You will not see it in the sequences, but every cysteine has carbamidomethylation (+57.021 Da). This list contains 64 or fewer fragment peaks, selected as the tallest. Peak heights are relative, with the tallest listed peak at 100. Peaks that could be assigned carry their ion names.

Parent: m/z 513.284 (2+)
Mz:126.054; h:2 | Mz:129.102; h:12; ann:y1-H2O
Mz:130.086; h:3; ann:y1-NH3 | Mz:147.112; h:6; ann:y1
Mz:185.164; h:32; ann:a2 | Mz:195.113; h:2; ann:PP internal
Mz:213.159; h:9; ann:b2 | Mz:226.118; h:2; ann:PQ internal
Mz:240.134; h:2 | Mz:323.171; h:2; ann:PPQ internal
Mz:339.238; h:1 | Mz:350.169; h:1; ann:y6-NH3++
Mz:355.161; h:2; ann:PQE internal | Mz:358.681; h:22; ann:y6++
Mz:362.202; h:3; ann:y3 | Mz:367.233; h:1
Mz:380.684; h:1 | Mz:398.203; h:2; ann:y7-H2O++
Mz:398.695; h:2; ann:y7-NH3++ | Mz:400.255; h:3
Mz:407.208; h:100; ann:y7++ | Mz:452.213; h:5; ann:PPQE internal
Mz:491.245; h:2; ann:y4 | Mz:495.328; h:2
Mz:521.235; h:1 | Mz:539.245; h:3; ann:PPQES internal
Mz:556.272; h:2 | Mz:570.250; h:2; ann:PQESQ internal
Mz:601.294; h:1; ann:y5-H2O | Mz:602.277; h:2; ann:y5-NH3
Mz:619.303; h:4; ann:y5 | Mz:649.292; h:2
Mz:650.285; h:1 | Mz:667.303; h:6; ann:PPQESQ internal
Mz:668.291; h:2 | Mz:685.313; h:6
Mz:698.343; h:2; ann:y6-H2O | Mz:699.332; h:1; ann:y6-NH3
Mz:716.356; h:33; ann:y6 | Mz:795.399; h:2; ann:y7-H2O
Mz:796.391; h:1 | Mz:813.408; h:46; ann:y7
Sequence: LVPPQESQK (confidence 99%)
Modifications: none
Formula: C45H76N12O15
Monoisotopic mass: 1024.5553 Da
Share of listed intensity explained: 91%
Cleavages seen: 6 of 8

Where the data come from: Sample details: organism: Glycine max; material: soybean protein isolate; extract: alkaline extraction, acid precipitation, soluble at pH 7.2, ultrafiltration 3 kDa. Cleavage enzyme: trypsin. For these measurements the instrument was Orbitrap Exploris 480 and fragmentation was done by HCD.